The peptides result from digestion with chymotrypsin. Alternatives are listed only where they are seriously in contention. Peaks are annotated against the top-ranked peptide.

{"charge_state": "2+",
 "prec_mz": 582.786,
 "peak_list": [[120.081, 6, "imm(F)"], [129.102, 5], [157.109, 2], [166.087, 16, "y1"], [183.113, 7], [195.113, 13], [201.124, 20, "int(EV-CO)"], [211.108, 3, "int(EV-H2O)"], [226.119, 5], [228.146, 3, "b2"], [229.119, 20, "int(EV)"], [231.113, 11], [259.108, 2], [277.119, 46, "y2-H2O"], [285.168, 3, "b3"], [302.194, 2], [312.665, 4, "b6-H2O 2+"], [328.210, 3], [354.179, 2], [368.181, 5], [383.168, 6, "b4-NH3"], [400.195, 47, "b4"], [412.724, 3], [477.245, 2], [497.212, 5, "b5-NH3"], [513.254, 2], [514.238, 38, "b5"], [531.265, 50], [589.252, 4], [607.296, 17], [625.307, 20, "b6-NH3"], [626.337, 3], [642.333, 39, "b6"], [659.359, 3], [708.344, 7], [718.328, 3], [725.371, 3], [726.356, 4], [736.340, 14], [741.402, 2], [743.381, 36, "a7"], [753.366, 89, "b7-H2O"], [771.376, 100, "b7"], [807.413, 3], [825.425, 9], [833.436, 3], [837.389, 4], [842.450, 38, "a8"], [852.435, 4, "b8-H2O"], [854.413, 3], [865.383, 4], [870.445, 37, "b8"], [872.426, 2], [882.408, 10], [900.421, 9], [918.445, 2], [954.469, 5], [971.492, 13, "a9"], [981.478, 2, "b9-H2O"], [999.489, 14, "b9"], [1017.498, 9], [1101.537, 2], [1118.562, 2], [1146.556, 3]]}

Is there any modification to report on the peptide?
Negative.

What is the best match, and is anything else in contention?
1) RAGDNKEVEF 0.99

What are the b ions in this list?
b2, b3, b4, b5, b6, b7, b8 and b9.